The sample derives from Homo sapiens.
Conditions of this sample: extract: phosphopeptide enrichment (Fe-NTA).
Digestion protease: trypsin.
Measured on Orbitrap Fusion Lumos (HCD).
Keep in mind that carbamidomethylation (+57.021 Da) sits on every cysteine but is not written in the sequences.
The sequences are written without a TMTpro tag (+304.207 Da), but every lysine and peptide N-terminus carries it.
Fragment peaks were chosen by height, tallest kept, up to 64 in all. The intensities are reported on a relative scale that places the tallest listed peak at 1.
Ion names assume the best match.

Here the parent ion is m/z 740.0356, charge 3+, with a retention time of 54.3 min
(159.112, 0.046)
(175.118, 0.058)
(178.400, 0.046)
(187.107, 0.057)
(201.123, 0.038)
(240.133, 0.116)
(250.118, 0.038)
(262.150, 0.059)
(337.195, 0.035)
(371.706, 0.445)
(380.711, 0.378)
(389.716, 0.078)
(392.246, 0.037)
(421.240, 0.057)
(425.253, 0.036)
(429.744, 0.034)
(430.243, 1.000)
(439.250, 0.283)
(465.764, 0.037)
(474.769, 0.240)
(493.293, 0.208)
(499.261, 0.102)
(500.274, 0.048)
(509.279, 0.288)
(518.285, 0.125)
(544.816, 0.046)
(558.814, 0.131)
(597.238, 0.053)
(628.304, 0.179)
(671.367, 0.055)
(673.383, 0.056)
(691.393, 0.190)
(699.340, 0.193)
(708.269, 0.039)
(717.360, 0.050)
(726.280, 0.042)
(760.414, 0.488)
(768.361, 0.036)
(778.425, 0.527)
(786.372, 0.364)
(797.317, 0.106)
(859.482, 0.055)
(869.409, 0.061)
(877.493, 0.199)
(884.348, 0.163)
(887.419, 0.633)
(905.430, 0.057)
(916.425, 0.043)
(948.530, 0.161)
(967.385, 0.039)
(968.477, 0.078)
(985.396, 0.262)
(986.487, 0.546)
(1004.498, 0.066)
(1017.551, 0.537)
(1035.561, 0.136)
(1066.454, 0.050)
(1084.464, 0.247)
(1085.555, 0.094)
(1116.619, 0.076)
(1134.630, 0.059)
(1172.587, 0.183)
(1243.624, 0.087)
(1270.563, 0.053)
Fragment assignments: y1 +R (175.118) | y2 +S (262.150) | y4 +PA (430.243) | y5 +S(ph) (597.238) | y6 +E (726.280) | y7 +A (797.317) | y8 +S (884.348) | y9 +T (985.396) | y10 +V (1084.464) | y12 +SV (1270.563) | b1 +S (392.246) | b2 +T (493.293) | b4 +PT (691.393) | b5 +S (778.425) | b6 +V (877.493) | b7 +A (948.530) | b8 +S (1035.561) | b9 +V (1134.630) | y5-H3PO4 (499.261) | y6-H3PO4 (628.304) | y6-H2O (708.269) | y7-H3PO4 (699.340) | y8-H3PO4 (786.372) | y9-H3PO4 (887.419) | y9-H2O (967.385) | y10-H3PO4 (986.487) | y10-H2O (1066.454) | y11-H3PO4 (1085.555) | y12-H3PO4 (1172.587) | y13-H3PO4 (1243.624) | b4-H2O (673.383) | b5-H2O (760.414) | b6-H2O (859.482) | b8-H2O (1017.551) | b9-H2O (1116.619) | SV-CO internal (159.112) | SV internal (187.107) | VT internal (201.123)
Sequences that fit:
  STPTSVASVVTSAES(ph)PASR (confident)
Modifications: phosphorylation on S15; Monoisotopic mass: 2217.0851 Da; Mass error: -0.0 ppm; Matched intensity: 72%; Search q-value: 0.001; Measured neutral mass: 2217.085 Da; Order not shown by the fragments: P3-T4, P16-A17